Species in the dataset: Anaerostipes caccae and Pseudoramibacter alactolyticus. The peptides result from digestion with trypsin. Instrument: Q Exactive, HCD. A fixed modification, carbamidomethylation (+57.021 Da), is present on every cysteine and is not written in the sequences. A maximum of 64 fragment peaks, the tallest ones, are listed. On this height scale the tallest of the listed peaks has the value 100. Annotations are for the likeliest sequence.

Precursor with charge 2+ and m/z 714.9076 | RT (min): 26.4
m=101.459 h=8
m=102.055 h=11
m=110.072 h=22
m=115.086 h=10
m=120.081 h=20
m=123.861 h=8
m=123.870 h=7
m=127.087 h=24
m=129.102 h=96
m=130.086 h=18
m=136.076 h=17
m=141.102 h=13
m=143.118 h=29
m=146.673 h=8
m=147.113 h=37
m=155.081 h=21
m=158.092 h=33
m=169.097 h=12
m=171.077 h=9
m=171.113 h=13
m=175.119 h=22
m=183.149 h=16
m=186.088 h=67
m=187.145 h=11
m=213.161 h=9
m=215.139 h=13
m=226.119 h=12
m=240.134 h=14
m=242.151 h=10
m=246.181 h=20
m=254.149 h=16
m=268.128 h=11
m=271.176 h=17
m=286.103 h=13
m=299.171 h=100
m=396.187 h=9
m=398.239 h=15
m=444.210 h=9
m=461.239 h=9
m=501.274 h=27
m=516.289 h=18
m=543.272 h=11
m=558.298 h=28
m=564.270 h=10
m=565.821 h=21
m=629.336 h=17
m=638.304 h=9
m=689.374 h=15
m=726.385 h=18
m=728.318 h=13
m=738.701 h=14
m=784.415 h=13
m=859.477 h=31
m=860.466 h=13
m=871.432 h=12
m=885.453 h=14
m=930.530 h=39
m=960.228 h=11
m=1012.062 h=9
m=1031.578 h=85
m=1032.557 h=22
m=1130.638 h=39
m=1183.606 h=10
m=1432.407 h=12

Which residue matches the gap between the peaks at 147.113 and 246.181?
The observed gap, 99.068, agrees with the residue mass of valine (V), 99.068.

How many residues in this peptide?
Its length is 14 residues.

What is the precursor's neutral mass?
Result 1427.801 Da; calc: (m/z − 1.00728) × 2.

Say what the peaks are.
imm(E) (102.055), y1-H2O+ (129.102), y1-NH3+ (130.086), int. GI-CO (143.118), y1+ (147.113), a2+ (158.092), int. GI (171.113), b2+ (186.088), int. LV (213.161), int. AGI (242.151), y2+ (246.181), a3+ (271.176), b3+ (299.171), b4+ (398.239), int. KDAE (444.210), y10++ (516.289), y5-H2O+ (543.272), y11++ (565.821), y6+ (689.374), y8+ (859.477), y9+ (930.530), y10+ (1031.578), y11+ (1130.638)

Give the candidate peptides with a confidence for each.
NALVTAGIKDAEVK
Confidence: 99%

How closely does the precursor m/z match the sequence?
Calculated m/z 714.9065 implies an error of +1.6 ppm.

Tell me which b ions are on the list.
b2, b3 and b4.

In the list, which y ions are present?
y1, y2, y6, y8, y9, y10 and y11.

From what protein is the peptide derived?
DUF1002 domain-containing protein (ANACAC_03052, B0MHU0, Anaerostipes caccae), residues 125 to 138.